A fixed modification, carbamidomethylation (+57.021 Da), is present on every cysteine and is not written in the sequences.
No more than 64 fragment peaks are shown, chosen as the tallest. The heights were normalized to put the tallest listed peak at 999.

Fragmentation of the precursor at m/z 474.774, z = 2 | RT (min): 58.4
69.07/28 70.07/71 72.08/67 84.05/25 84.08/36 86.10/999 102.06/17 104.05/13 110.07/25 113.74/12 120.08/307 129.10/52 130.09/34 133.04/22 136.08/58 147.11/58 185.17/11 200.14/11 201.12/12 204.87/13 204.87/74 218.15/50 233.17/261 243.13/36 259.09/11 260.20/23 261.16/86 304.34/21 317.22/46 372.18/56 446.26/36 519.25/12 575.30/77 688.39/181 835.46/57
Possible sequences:
- IFIEEVAK (almost certain)
Elemental formula: C45H73N9O13; Calculated mass: 947.5328 Da; Backbone bonds with an ion: 7 of 7; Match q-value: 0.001; Order taken from the database: none
Peak annotations:
- 147.11: y1
- 218.15: y2
- 317.22: y3
- 446.26: y4
- 575.30: y5
- 688.39: y6
- 835.46: y7
- 261.16: b2
- 129.10: y1-H2O
- 130.09: y1-NH3
- 200.14: y2-H2O
- 201.12: y2-NH3
- 233.17: a2
- 243.13: int. IE
- 259.09: int. EE
- 372.18: int. IEE
- 519.25: int. FIEE
- 72.08: immonium V
- 84.05: immonium E-H2O
- 84.08: immonium K-NH3
- 86.10: immonium L/I
- 102.06: immonium E
- 120.08: immonium F

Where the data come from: Digest: trypsin. MS/MS acquired on Q Exactive.